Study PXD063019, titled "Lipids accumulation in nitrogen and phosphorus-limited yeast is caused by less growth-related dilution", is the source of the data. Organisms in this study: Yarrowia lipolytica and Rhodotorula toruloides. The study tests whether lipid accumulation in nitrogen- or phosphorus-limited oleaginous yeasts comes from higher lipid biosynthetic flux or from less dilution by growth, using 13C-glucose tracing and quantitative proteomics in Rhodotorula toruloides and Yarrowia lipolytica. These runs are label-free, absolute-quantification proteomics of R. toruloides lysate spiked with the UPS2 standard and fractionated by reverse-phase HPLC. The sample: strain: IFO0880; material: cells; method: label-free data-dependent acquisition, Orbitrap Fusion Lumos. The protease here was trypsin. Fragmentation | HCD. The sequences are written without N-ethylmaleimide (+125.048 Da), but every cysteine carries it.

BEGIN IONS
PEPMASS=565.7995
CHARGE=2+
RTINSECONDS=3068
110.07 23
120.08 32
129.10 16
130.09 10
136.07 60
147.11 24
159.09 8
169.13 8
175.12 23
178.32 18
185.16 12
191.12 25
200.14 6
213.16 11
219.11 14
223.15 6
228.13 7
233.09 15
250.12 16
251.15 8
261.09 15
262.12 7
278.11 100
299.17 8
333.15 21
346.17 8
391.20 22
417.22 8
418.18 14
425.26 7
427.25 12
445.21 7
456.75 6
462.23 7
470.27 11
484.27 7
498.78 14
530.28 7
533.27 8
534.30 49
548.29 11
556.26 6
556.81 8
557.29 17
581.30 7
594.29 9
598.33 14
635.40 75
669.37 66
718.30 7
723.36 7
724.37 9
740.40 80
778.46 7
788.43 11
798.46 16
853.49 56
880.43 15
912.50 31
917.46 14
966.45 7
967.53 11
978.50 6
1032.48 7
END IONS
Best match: YNLAAQSHVK (prob. 0.99)
Elemental formula: C50H79N15O15 | Precursor mass error: -3.1 ppm | Intensity explained: 52% | Bond coverage: 7 of 9 | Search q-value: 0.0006 | Neutral mass: 1129.584 Da | Termini: one end was not made by the enzyme | Stretches of unproven order: S7-V9
Annotated peaks: imm. H (110.07) | y1-H2O (129.10) | y1-NH3 (130.09) | imm. Y (136.07) | y1 (147.11) | internal NL-CO (200.14) | internal NL (228.13) | a2 (250.12) | b2-NH3 (261.09) | b2 (278.11) | internal NLA (299.17) | b3 (391.20) | y8(2+) (427.25) | b4-NH3 (445.21) | b4 (462.23) | y4 (470.27) | y9(2+) (484.27) | b5 (533.27) | parent-NH3(2+) (557.29) | y5-NH3 (581.30) | y5 (598.33) | y6 (669.37) | y7 (740.40) | y8 (853.49) | y9 (967.53)